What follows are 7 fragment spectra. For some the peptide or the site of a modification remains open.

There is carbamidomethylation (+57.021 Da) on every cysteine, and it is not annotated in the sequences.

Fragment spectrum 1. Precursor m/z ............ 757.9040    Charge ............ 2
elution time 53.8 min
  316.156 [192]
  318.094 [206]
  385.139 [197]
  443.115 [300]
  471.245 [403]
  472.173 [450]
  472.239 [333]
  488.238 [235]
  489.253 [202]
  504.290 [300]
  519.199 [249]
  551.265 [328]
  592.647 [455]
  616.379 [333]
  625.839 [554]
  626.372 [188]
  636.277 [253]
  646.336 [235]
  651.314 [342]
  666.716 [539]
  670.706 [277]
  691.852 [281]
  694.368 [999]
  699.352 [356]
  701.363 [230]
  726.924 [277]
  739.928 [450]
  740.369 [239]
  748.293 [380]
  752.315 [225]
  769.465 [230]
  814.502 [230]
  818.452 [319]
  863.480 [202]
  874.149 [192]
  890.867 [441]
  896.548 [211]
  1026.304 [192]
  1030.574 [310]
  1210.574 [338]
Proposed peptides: no reliable match

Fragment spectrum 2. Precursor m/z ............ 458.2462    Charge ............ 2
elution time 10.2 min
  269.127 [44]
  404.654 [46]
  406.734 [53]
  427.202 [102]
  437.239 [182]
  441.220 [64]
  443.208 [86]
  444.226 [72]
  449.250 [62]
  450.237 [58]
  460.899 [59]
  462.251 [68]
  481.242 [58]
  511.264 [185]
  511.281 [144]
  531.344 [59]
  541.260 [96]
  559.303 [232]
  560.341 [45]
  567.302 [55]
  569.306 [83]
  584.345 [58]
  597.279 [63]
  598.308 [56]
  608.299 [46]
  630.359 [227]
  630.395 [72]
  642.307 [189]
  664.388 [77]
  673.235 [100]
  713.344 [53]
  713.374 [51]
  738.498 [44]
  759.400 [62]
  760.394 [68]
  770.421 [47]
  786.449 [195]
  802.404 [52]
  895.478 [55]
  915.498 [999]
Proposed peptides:
- ERAPGMVR, 0.90
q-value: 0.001
Peak identities: 559.303: y5, 786.449: y7, 642.307: b6, 511.264: b5, 462.251: y4, 269.127: b2-17

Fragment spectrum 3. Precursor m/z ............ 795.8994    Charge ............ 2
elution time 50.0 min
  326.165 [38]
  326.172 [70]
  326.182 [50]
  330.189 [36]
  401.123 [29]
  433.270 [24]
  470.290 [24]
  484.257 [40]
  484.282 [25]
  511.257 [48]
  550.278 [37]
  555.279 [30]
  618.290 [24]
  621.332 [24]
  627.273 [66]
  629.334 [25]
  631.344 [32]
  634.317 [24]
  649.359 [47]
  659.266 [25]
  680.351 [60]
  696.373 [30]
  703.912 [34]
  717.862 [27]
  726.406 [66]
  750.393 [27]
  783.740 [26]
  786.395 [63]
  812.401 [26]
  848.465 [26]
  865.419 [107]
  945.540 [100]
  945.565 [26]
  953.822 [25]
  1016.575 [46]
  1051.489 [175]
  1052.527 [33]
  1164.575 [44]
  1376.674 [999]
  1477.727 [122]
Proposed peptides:
- LTPDLWDTVCSGVK, 0.90
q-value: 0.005
Peak identities: 1376.674: y12, 1051.489: y9, 1477.727: y13, 865.419: y8, 726.406: b6, 1164.575: y10, 550.278: y5, 631.344: y6-18, 750.393: y7

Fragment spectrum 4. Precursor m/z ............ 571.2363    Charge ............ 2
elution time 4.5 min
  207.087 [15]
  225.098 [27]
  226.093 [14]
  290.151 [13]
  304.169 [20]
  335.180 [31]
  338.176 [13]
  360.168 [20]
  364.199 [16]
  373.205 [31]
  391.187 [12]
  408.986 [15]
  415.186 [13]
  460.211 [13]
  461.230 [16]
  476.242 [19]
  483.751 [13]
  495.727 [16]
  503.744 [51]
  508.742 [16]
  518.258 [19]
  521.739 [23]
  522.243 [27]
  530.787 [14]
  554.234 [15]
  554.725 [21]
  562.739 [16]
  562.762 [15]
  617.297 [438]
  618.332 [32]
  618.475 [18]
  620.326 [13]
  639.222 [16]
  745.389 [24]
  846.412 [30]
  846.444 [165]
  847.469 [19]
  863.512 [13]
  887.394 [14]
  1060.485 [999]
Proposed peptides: no reliable match

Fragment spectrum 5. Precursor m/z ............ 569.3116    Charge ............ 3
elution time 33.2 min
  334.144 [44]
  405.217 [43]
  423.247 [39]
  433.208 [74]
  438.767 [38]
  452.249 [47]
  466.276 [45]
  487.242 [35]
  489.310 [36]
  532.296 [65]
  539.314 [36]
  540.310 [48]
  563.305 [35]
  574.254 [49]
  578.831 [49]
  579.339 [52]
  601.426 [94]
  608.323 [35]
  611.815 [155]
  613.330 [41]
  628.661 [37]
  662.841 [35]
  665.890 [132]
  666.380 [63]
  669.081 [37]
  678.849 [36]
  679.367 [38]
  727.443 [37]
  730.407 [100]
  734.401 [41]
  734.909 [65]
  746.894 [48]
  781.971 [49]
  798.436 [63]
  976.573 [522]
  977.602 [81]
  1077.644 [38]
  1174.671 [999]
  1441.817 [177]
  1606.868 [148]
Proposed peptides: unassigned

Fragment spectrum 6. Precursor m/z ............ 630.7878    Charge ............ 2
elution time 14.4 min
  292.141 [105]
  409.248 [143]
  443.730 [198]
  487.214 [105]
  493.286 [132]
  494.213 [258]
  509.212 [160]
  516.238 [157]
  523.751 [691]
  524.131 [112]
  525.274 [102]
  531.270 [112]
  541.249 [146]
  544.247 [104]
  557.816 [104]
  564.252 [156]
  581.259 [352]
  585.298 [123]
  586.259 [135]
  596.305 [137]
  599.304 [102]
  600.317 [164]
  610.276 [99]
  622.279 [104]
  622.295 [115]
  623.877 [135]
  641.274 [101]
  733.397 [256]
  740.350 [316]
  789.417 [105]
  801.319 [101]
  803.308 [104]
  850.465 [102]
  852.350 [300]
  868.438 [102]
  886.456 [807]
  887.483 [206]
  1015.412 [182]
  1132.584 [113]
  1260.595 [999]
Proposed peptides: unassigned

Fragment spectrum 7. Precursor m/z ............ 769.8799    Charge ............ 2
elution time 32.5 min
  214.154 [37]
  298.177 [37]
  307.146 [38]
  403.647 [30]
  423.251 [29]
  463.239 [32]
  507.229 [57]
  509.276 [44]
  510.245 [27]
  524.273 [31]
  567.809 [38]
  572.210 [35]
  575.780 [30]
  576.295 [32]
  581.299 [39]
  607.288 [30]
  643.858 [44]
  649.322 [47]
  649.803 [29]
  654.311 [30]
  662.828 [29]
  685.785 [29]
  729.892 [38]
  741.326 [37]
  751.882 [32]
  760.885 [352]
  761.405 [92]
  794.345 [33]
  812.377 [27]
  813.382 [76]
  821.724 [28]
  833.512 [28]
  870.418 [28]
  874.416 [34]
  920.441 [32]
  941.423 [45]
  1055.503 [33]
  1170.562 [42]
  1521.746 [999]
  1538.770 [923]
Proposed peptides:
- QIKDIEASFEACK, 0.85
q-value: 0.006
Peak identities: 1538.770: precursor, 760.885: precursor-18^2, 507.229: y4, 649.322: y11^2, 941.423: y8, 581.299: b10^2, 307.146: y2, 214.154: a2, 741.326: y6, 794.345: y7-18, 654.311: y5, 812.377: y7

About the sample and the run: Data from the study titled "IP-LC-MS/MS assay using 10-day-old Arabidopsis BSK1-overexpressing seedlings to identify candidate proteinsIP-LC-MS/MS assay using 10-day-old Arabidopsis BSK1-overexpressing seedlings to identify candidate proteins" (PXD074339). Derived from Arabidopsis thaliana. Conditions of this sample: material: seedlings; time: 10 days; extract: anti-GFP immunoprecipitation. Proteins were digested with trypsin. Instrument: timsTOF Pro; fragmentation: CID.